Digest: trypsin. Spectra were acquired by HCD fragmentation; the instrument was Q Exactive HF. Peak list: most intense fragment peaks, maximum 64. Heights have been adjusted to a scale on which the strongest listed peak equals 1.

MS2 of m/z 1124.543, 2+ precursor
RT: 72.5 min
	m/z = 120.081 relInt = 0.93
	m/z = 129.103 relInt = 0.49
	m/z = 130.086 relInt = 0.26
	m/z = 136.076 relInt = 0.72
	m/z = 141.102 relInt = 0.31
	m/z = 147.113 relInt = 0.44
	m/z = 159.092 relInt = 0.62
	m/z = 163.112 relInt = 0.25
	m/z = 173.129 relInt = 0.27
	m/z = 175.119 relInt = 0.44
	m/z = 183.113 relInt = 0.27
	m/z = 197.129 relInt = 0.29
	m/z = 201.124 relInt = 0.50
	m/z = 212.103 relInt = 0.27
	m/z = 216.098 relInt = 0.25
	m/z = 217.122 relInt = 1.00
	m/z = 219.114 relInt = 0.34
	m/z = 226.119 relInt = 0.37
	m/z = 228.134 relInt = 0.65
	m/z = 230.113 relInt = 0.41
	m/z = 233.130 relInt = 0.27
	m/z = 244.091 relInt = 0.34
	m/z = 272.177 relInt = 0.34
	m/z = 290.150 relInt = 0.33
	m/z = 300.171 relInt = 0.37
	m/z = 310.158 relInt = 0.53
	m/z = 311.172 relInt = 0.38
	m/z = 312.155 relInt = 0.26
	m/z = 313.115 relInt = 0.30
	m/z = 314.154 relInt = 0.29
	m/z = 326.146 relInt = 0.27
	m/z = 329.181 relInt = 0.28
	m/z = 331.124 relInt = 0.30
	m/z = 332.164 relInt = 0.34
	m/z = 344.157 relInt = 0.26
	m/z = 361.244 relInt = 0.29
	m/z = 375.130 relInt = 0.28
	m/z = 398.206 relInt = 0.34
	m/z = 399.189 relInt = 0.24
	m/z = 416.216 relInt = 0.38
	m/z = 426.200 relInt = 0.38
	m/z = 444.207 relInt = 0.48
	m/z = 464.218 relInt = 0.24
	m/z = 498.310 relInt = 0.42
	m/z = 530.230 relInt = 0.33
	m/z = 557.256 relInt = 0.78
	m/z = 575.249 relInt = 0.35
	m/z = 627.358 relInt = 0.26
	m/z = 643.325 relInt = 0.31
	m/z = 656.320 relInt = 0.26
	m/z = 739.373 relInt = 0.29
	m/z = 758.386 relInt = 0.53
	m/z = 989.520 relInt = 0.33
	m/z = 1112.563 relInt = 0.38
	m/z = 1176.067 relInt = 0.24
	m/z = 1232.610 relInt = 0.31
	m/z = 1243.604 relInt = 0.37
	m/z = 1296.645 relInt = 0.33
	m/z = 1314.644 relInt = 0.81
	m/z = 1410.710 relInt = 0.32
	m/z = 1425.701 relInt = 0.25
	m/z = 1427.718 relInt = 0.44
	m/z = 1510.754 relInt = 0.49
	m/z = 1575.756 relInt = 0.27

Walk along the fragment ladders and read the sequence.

With m/z 1124.543 and charge 2+, the precursor has a neutral mass of 2247.071 Da.

y ladder as read from the C-terminus, with water plus a proton (19.018) as the base:
y1 147.113: +128.095 = K
y3 361.244: +214.131 = a gap that may be L/I + T (this step gives no order)
y4 498.310: +137.066 = H
y5 627.358: +129.048 = E
y6 758.386: +131.028 = M
y7 1112.563: +354.177 = K(+226.08)
y8 1243.604: +131.041 = M
y9 1314.644: +71.040 = A
y10 1427.718: +113.074 = L/I
Gap between the last y ion and the whole peptide (MH+): 820.36 = a stretch that the mass alone does not identify

The b-ion series, read from the N-terminus, with a start of 1.007 (one proton):
b? 244.091: +243.084 = a gap that may be D + Q, or E + N, or G + W (this step gives no order)
b? 331.124: +87.033 = S
b? 444.207: +113.083 = L/I
b? 575.249: +131.042 = M

b 575.249 plus y 1427.718 differs from the neutral mass plus two protons by 246.12 = a gap that may be F + V, or M(+15.99) + V (this step gives no order)

Combined: [243.084]SLM[246.12]LAMK[+226.0776]MEH[214.131]K. These steps give only the mass of each gap. L stands for leucine or isoleucine, which have the same mass.

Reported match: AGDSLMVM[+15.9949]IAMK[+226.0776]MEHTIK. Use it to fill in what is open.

AGD weighs 243.086, for the gap of 243.084.
VM[+15.9949] weighs 246.104, for the gap of 246.12.
TI weighs 214.132, for the gap of 214.131.
The peptide's calculated mass is 2247.059 Da.

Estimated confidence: 90%
Peak labels: 129.103: y1-H2O, 130.086: y1-NH3, 147.113: y1, 216.098: a3, 244.091: b3, 313.115: b4-H2O, 314.154: internal SLM-H2O, 331.124: b4, 332.164: internal SLM, 361.244: y3, 416.216: a5, 426.200: b5-H2O, 444.207: b5, 498.310: y4, 557.256: internal AMK[+226.0776], 575.249: b6, 627.358: y5, 758.386: y6, 1112.563: y7, 1243.604: y8, 1296.645: y9-H2O, 1314.644: y9, 1410.710: y10-NH3, 1427.718: y10, 1510.754: y11-CH4SO